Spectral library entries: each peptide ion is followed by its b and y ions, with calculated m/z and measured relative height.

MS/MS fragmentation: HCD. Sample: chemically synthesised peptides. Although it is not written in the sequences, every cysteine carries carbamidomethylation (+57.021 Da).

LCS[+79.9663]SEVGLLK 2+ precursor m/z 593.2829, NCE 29
    (147.11,360) [y1]
    (260.20,330) [y2]
    (274.12,549) [b2]
    (373.28,70) [y3]
    (430.30,470) [y4]
    (441.12,80) [b3]
    (529.37,320) [y5]
    (536.74,999) [y9^2+]
    (657.19,60) [b5]
    (658.41,170) [y6]
    (745.45,380) [y7]
    (756.26,20) [b6]
    (813.28,70) [b7]
    (912.44,819) [y8]
    (926.37,50) [b8]
    (1072.47,170) [y9]

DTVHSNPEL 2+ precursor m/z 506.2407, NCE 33
    (132.10,310) [y1]
    (217.08,50) [b2]
    (261.14,10) [y2]
    (327.65,80) [b6^2+]
    (358.20,120) [y3]
    (376.17,100) [b7^2+]
    (440.69,10) [b8^2+]
    (453.21,140) [b4]
    (540.24,120) [b5]
    (654.28,999) [b6]
    (751.34,40) [b7]
    (880.38,130) [b8]

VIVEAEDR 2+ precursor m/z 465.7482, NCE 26
    (175.12,40) [y1]
    (213.16,320) [b2]
    (290.15,40) [y2]
    (312.23,30) [b3]
    (359.67,60) [y6^2+]
    (419.19,30) [y3]
    (490.23,190) [y4]
    (619.27,310) [y5]
    (718.34,999) [y6]
    (831.42,60) [y7]

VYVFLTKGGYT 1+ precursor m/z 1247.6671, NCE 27
    (263.14,290) [b2]
    (362.21,689) [b3]
    (509.28,460) [b4]
    (525.27,849) [y5]
    (622.36,529) [b5]
    (626.31,879) [y6]
    (723.41,370) [b6]
    (739.40,420) [y7]
    (851.50,260) [b7]
    (886.47,470) [y8]
    (908.52,619) [b8]
    (965.55,699) [b9]
    (985.54,190) [y9]
    (1128.61,999) [b10]
    (1148.60,60) [y10]

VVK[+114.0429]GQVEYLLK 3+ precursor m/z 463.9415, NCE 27
    (147.11,420) [y1]
    (199.14,400) [b2]
    (260.20,430) [y2]
    (313.68,80) [b5^2+]
    (373.28,230) [y3]
    (382.73,70) [y6^2+]
    (441.28,80) [b3]
    (536.34,799) [y4]
    (596.34,969) [y9^2+]
    (626.36,450) [b5]
    (645.87,300) [y10^2+]
    (665.39,999) [y5]
    (764.46,500) [y6]
    (892.51,90) [y7]
    (949.54,340) [y8]

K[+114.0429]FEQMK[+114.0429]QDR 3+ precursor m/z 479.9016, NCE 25
    (175.12,150) [y1]
    (209.61,30) [y3^2+]
    (260.13,20) [b3^2+]
    (290.15,230) [y2]
    (324.16,30) [b4^2+]
    (330.67,300) [y4^2+]
    (390.21,150) [b2]
    (396.20,310) [y5^2+]
    (418.20,999) [y3]
    (460.22,130) [y6^2+]
    (510.75,190) [b6^2+]
    (519.26,240) [b3]
    (524.75,170) [y7^2+]
    (574.78,40) [b7^2+]
    (598.28,160) [y8^2+]
    (632.29,50) [b8^2+]
    (647.31,360) [b4]
    (660.34,480) [y4]
    (778.36,190) [b5]
    (791.38,190) [y5]
    (919.44,40) [y6]
    (1020.49,20) [b6]
    (1048.48,20) [y7]

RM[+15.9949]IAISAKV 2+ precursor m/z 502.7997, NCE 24
    (118.09,20) [y1]
    (246.18,160) [y2]
    (317.22,50) [y3]
    (344.69,10) [b6^2+]
    (404.25,60) [y4]
    (444.26,120) [b8^2+]
    (488.26,40) [b4]
    (601.35,190) [b5]
    (688.38,190) [b6]
    (759.42,999) [b7]
    (848.49,10) [y8]
    (887.51,40) [b8]